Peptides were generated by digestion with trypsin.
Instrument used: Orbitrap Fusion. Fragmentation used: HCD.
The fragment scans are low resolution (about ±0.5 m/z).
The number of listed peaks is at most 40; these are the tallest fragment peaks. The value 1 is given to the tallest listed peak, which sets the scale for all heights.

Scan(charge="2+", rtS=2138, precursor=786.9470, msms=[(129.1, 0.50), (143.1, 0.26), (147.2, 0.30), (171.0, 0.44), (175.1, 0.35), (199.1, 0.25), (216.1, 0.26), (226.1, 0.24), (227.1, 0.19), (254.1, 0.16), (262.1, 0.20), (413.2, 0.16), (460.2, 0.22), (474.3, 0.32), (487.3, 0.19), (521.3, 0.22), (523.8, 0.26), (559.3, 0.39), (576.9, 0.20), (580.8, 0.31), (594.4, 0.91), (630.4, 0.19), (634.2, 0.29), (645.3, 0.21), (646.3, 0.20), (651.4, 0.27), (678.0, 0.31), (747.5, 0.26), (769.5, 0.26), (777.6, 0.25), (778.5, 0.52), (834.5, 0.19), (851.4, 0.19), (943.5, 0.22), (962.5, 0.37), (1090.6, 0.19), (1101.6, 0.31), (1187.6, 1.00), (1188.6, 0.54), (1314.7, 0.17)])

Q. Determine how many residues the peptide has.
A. 14 amino acid residues.

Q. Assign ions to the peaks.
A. 143.1: a2; 171.0: b2; 175.1: y1; 254.1: b3-H2O; 487.3: y4; 594.4: y10++; 634.2: y5; 651.4: y11++; 747.5: y6; 962.5: y8; 1090.6: y9; 1187.6: y10; 1188.6: y10 13C

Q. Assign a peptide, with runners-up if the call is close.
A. AVTNPQNTLFAIKR
Est. probability: 99%

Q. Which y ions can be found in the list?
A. y1, y4, y5, y6, y8, y9, y10 and y11.

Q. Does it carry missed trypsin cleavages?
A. Uncut after K13; total 1.